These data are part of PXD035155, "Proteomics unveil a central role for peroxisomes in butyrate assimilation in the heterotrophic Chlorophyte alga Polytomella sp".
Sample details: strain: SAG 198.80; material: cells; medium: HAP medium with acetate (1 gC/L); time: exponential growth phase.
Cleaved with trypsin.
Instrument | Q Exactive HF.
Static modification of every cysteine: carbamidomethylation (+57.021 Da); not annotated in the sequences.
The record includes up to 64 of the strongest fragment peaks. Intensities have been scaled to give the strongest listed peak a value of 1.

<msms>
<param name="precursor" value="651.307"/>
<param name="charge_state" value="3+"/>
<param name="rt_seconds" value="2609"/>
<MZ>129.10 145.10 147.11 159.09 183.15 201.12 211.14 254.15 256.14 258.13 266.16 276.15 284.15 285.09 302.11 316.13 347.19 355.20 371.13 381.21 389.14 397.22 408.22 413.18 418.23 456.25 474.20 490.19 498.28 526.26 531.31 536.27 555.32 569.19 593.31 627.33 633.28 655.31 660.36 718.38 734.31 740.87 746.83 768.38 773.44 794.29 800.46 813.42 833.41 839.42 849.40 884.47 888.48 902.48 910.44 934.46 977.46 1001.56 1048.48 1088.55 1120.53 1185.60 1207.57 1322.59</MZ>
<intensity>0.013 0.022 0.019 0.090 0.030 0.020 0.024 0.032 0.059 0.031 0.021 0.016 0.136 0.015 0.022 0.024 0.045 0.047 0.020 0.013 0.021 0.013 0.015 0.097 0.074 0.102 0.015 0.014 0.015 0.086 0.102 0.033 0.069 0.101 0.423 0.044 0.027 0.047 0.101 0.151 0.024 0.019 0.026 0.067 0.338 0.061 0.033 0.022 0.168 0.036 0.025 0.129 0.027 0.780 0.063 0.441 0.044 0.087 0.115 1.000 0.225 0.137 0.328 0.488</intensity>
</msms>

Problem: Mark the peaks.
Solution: y1 at 147.11 | y3 at 355.20 | y4 at 456.25 | y5 at 555.32 | y6 at 718.38 | y7 at 833.41 | y8 at 934.46 | y9 at 1120.53 | y10 at 1207.57 | y11 at 1322.59 | y1-H2O at 129.10 | y2-H2O at 266.16 | b3-H2O at 254.15 | a2 at 145.10 | internal-WDS-H2O at 371.13 | internal-WDS at 389.14 | internal-DSWT at 490.19 | imm(W) at 159.09

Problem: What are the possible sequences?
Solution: ATVTAWDSWTDYVTAHK [secure, 99%]
Further peaks fit a co-eluting peptide: LPWELELAAEK/2 at m/z 649.85, with b2 at 211.14 | y2 at 276.15 | y3 at 347.19 | b3 at 397.22 | y4 at 418.23 | b4 at 526.26 | y5 at 531.31 | b6 at 768.38 | y7 at 773.44 | y8 at 902.48 | y9 at 1088.55 | y10 at 1185.60